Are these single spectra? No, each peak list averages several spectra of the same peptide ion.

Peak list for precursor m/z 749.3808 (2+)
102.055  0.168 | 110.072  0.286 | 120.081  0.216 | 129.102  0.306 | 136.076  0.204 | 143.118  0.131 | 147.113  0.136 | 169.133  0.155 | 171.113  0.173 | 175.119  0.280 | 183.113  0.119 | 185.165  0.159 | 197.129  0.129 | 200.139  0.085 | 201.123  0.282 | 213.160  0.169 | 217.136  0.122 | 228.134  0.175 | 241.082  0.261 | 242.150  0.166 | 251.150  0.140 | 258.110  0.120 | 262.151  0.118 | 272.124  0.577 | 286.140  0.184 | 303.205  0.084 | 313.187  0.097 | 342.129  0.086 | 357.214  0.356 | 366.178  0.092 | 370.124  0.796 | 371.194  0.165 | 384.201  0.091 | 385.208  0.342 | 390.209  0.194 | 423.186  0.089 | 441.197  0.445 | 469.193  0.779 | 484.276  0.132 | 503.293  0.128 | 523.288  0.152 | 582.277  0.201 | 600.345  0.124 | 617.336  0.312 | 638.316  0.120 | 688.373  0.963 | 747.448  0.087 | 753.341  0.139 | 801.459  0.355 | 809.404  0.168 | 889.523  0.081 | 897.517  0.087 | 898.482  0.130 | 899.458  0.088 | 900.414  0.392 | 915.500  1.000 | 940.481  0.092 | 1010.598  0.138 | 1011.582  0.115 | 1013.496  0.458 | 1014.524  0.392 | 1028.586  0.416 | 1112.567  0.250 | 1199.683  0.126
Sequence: Q[-17.0265]EEVIN[+0.9840]IANIQSR
Match probability: 99%
Could also be: n/a
Modified residues: cyclisation to pyroglutamate on Q1 and deamidation on N6
Molecular formula: C63H104N18O24
Matched intensity: 35%
Bond coverage: 11 of 12
Taxon: Escherichia coli
Fragment matches:
- y(6), 688.373
- b(3), 370.124
- b(4), 469.193
- a(4), 441.197
- y(7), 801.459
- y(5), 617.336
- y(1), 175.119
- b(2), 241.082
- b(5), 582.277
- y(3), 390.209
- immonium E, 102.055
- y(8)-H2O, 898.482
- y(4), 503.293
- y(2), 262.151
- y(8)-NH3, 899.458
- a(3), 342.129

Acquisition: The origin of the sample is Escherichia coli. For these spectra the fragmentation method was HCD.